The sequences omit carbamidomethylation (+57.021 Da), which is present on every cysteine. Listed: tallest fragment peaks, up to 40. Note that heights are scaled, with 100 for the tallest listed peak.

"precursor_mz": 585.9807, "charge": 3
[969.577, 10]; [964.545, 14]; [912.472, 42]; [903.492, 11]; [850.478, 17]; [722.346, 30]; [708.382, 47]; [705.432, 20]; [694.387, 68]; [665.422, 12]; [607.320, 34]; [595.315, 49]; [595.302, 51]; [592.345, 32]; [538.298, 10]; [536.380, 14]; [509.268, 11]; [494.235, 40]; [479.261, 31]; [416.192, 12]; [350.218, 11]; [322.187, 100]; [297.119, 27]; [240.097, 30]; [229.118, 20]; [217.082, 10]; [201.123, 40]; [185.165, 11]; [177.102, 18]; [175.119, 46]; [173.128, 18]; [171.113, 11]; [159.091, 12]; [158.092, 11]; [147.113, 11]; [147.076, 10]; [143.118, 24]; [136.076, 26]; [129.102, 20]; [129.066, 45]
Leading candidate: IVHEILSELDLGDFR, probability 0.99
Modified residues: none; Molecular formula: C79H126N20O25; Monoisotopic mass: 1754.9203 Da; Explained intensity: 36%; Bond coverage: 9 of 14; Source protein: histidine--tRNA ligase (hars, A0A8C4DQP7); Taxon: Dicentrarchus labrax; Residues the ladder does not order: I1-H3, S7-L9, G12-D13
Identified fragments:
y1-NH3	158.09
y1	175.12
a2	185.17
y2	322.19
b3	350.22
b4	479.26
y4	494.24
b5	592.35
y5	607.32
b6	705.43
y6	722.35
b8-H2O	903.49

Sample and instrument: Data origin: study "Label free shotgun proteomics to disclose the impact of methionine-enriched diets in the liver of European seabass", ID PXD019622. The specimen is from Dicentrarchus labrax. The sample: material: liver; time: 85 days of feeding. The protease used was trypsin. The mass spectrometer was Q Exactive.